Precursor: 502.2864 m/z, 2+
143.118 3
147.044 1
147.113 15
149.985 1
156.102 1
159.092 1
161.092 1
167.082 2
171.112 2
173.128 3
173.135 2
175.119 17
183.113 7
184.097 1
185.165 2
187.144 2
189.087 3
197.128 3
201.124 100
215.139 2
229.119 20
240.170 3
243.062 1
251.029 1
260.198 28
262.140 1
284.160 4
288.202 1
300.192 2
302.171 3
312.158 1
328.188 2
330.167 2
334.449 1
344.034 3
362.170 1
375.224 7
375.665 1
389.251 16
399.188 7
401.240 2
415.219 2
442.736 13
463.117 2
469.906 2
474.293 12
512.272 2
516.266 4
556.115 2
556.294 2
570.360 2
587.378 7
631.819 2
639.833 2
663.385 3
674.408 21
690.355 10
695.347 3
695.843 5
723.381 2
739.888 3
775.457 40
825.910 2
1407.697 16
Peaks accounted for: 147.11 [y1], 161.09 [internal TS-CO], 187.14 [internal LT-CO], 189.09 [internal TS], 197.13 [internal LT-H2O], 201.12 [a2], 215.14 [internal LT], 229.12 [b2], 260.20 [y2], 300.19 [internal SIV], 302.17 [a3], 312.16 [b3-H2O], 328.19 [internal IVD], 330.17 [b3], 375.22 [y3], 399.19 [b4-H2O], 401.24 [internal TSIV], 415.22 [internal SIVD], 474.29 [y4], 512.27 [b5-H2O], 587.38 [y5], 674.41 [y6], 775.46 [y7]
Candidate: DLTSIVDIK
Confidence in the match: 99%
Lower-ranked matches: none
Modifications: none | Formula: C44H78N10O16 | Theoretical neutral mass: 1002.5597 Da | Precursor error: -1.5 ppm | Share of listed intensity explained: 65% | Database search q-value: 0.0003 | Protein: E3 ubiquitin-protein ligase MYCBP2 (Mycbp2, Q7TPH6) | Species: Mus musculus | Observed mass: 1002.558 Da | Order not fixed by the main ion series: D1-L2

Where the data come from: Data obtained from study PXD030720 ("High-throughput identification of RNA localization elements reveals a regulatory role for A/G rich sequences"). organism=Mus musculus. Protease for the digest: trypsin. Mass spectrometer: Q Exactive HF. Peaks come from MaxQuant's processed lists, in which most multiply charged fragments are given as 1+.